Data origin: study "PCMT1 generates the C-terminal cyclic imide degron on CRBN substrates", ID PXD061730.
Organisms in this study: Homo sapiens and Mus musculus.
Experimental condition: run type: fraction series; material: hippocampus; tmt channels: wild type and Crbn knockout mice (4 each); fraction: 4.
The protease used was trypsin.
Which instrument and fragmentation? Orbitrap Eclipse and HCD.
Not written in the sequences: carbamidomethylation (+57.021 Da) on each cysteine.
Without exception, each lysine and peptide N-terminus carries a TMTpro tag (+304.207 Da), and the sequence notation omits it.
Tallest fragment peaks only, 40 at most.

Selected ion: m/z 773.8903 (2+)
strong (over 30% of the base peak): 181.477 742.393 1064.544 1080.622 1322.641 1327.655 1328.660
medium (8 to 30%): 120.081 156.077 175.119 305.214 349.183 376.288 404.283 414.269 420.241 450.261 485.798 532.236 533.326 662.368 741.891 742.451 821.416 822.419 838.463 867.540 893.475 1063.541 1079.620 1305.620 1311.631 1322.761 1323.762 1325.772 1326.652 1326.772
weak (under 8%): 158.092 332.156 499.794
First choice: DIEM[Oxidation]FLESSR
How sure: probable, 90%
Next best: none
Modifications: oxidation on M4 | Calculated mass: 1545.7669 Da | Precursor mass error: -0.6 ppm | Explained intensity: 19% | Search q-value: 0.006 | Order not shown by the fragments: M4-E7
Ions assigned:
b1+ 420.241
y3+ 349.183
y9-CH4SO+ 1063.541
y1+ 175.119
intact tag 305.214
b3+ 662.368
y7-CH4SO+ 821.416
b2+ 533.326
parent-CH4SO++ 741.891
F immonium 120.081
y1-NH3+ 158.092
y3-NH3+ 332.156